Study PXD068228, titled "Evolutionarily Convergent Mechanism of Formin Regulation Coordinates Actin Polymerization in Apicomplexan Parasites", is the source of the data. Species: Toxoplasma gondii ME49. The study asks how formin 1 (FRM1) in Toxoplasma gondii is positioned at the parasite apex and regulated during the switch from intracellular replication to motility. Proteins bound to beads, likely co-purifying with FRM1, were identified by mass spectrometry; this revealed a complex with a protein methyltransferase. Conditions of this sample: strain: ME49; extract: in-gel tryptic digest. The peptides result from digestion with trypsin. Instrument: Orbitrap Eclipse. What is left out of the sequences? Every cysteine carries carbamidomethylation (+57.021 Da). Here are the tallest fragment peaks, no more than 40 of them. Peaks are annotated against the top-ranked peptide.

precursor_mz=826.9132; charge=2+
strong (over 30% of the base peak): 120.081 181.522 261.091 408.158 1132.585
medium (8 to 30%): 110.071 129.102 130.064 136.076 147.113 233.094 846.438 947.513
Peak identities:
ion	m/z
y11	1132.585
imm F	120.081
b3	408.158
b2	261.091
y1	147.113
a2	233.094
y9	947.513
y1-H2O	129.102
Candidate: EMFLGQTAEVAELSK
Reliability: probable, 90%
Chemical formula: C72H117N17O25S
Calculated mass: 1651.8127 Da
Mass error: -0.5 ppm
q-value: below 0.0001
Neutral mass: 1651.812 Da
Order not shown by the fragments: E1-M2, G5-Q6, T7-S14